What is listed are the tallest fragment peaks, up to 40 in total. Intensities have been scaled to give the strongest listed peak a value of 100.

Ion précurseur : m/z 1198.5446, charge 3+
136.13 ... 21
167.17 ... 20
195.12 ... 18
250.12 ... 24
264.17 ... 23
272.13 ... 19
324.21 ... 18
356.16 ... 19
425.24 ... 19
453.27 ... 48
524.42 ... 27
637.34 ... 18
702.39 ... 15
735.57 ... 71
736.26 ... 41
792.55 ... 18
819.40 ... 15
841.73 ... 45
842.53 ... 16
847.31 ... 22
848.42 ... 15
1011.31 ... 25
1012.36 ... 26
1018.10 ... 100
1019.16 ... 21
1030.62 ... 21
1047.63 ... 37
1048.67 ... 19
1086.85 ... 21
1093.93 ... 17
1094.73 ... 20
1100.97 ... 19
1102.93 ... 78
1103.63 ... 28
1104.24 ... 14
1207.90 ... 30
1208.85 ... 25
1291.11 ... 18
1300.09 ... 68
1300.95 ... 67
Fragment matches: none made
Sequence: unassigned

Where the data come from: The origin of the sample is Mus musculus. These spectra were measured on Orbitrap Fusion Lumos. Fragment masses are of low resolution, good to about 0.5 m/z.